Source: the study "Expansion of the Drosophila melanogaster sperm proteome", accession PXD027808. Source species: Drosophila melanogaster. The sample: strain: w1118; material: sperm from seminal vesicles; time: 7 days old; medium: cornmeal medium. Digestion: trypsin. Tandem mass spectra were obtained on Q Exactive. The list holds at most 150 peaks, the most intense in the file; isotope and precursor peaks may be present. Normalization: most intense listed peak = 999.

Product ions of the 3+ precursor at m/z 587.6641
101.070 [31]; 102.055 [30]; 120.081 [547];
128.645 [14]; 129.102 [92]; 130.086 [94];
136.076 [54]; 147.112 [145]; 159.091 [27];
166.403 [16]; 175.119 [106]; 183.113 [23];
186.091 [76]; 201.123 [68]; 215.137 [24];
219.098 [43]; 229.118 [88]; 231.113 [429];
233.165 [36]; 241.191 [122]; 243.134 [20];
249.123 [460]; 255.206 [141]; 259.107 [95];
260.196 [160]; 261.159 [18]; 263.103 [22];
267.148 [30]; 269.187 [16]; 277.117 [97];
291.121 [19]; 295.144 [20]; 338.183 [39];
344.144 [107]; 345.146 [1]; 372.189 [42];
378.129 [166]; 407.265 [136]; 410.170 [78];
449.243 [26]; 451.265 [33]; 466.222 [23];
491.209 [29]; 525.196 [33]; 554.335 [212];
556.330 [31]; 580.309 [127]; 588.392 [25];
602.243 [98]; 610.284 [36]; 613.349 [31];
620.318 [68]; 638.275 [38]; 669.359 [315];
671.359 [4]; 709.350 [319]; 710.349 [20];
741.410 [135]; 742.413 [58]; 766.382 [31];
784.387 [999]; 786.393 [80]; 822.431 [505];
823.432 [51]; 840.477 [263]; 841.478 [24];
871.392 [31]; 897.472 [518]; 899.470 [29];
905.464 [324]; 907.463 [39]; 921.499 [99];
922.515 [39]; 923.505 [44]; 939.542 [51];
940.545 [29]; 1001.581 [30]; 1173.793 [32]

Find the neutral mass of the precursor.
1759.970 Da, where the mass equals 3 times (m/z − 1.00728).

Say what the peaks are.
* 822.431 = y6+
* 709.350 = y5+
* 840.477 = b7+
* 741.410 = b6+
* 580.309 = y4+
* 175.119 = y1+
* 921.499 = y7+
* 742.413 = b6+ M+1
* 136.076 = imm Y
* 939.542 = b8+
* 823.432 = y6+ M+1
* 338.183 = y2+
* 922.515 = b8-NH3+
* 451.265 = y3+
* 101.070 = imm Q
* 613.349 = b5+
* 102.055 = imm E
* 940.545 = b8+ M+1
* 841.478 = b7+ M+1
* 710.349 = y5+ M+1

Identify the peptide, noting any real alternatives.
1. KLEELQVVIEELYR	0.99
Another precursor seems to contribute: EFLDDFFLK, 2+, precursor 587.29. Ions: y1+ 147.112, y2+ 260.196, b2+ 277.117, y3+ 407.265, y5+ 669.359, y6+ 784.387, y7+ 897.472